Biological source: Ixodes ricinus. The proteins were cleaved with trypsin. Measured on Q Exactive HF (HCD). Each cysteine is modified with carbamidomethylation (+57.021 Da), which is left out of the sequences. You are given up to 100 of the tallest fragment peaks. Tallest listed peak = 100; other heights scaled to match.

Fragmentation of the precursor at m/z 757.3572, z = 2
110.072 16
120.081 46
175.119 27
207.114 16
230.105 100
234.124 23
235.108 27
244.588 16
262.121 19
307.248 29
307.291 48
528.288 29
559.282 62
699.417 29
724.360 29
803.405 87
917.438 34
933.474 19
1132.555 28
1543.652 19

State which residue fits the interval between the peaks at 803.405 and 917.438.
Difference 114.033, in line with asparagine (N) (residue mass 114.043).

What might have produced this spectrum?
SFFSQNPFPGTER, firm, 99%

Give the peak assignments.
120.081 [F immonium] | 175.119 [y1] | 207.114 [a2] | 235.108 [b2] | 559.282 [y5] | 803.405 [y7] | 917.438 [y8]

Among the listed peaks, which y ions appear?
y1, y5, y7 and y8.